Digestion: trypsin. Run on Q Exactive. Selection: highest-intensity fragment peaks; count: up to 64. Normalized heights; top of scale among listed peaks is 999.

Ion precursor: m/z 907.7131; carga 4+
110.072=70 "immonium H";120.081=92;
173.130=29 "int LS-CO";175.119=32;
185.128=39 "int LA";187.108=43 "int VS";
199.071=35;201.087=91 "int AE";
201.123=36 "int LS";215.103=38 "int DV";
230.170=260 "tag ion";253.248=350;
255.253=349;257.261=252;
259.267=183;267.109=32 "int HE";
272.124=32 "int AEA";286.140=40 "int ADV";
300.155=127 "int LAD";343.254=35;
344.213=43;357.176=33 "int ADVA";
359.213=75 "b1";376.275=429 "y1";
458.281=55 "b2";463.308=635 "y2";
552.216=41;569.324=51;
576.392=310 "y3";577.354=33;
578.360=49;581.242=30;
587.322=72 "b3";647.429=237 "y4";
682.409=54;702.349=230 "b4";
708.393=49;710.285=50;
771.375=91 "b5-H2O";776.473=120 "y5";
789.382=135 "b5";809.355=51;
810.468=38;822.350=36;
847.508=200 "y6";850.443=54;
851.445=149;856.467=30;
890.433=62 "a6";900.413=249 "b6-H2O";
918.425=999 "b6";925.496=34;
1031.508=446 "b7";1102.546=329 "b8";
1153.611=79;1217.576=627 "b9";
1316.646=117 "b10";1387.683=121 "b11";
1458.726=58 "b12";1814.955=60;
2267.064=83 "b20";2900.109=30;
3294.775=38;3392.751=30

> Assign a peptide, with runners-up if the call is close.
[TMT6plex]-EVEDSELADVAAVSAGNNHEVGNMIAEALSK[TMT6plex] (prob. 99%)

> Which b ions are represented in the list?
b1, b2, b3, b4, b5, b6, b7, b8, b9, b10, b11, b12 and b20.

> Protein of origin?
RuBisCO large subunit-binding protein subunit beta, chloroplastic (P08927, Pisum sativum), residues 186 to 216 (other genes whose proteins hold it: 1).